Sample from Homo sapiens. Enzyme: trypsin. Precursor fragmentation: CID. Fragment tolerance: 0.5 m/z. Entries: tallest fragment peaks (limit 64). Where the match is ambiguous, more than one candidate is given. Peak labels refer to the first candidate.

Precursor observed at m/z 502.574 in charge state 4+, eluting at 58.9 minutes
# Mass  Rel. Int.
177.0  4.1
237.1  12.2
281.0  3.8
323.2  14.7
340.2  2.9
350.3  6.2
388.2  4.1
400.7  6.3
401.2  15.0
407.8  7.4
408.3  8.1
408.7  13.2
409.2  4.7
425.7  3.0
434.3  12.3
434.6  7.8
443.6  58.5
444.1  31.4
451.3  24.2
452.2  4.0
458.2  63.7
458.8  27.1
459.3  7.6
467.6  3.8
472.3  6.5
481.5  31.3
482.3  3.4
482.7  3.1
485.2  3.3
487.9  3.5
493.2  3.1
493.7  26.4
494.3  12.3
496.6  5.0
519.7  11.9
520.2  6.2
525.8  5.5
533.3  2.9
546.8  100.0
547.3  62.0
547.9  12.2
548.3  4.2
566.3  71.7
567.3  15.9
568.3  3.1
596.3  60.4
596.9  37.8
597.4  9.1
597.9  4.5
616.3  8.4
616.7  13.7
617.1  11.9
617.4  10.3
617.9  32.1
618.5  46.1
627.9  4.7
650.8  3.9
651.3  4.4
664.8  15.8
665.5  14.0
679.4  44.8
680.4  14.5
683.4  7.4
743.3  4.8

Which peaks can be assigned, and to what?
408.7 -> y4²⁺; 434.3 -> y1-NH3; 443.6 -> b6³⁺; 451.3 -> y1; 452.2 -> y1 M+1; 458.2 -> y5²⁺; 481.5 -> b7³⁺; 546.8 -> b4²⁺; 566.3 -> y2; 567.3 -> y2 M+1; 596.3 -> b5²⁺; 664.8 -> b6²⁺; 679.4 -> y3; 680.4 -> y3 M+1

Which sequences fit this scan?
(tmtpro)-K(tmtpro)ILEVHIDK(tmtpro) [confident, 99%]

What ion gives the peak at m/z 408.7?
m/z 408.7 = y4²⁺; the last 4 residues (HIDK), charge 2+.

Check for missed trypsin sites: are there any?
The missed-cleavage count is 1, with no cut after K1.